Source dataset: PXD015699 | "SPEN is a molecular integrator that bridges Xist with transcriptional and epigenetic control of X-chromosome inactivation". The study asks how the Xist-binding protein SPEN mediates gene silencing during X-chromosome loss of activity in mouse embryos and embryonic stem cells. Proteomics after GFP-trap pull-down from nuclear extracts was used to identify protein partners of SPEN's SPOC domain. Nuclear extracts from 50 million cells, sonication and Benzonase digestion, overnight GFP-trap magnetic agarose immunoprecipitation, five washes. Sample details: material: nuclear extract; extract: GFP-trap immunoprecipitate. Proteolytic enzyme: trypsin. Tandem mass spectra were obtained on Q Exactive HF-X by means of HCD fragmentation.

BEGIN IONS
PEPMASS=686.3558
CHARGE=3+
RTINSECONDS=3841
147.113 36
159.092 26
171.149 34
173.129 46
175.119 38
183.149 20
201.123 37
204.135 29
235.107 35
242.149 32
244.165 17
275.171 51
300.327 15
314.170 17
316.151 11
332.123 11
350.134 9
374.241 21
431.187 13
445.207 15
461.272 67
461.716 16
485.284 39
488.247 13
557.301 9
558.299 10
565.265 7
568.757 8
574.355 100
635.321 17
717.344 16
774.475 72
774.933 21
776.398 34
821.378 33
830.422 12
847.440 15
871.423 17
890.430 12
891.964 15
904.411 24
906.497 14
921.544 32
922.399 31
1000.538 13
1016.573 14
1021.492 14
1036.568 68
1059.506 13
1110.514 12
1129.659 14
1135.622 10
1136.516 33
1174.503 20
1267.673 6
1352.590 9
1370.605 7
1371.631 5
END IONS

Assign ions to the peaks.
y(1)	147.113
y(2)	204.135
y(3)	275.171
y(4)	374.241
y(5)	461.272
y(6)	574.355
y(8)	774.475
y(9)	921.544
y(10)	1036.568
y(11)	1135.622
b(6)	635.321
b(8)	821.378
b(9)(2+)	461.716
b(10)	1021.492
b(11)	1136.516
b(11)(2+)	568.757
b(13)	1370.605
b(17)(2+)	891.964
b(9)-H2O	904.411
b(13)-H2O	1352.590
internal TV-CO	173.129
internal TV	201.123
internal FS	235.107
internal DTV	316.151
internal DFS-H2O	332.123
internal DFS	350.134

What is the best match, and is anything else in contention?
  FKGSSQADTVDFSIISVAGK | very high, 99%